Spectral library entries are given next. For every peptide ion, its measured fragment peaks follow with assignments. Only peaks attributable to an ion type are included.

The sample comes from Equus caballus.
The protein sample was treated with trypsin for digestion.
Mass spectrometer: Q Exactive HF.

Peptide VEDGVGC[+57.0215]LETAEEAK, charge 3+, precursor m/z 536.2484
130.0867 (77.86) <y(1)-NH3>
147.1131 (100.00) <y(1)>
201.1239 (84.16) <a(2)>
218.1500 (33.11) <y(2)>
229.1184 (23.32) <b(2)>
329.1817 (25.42) <y(3)-H2O>
401.1680 (20.14) <b(4)>
476.2335 (18.99) <y(4)>
648.3203 (81.04) <y(6)>
777.3632 (56.84) <y(7)>
Probability correct: 99%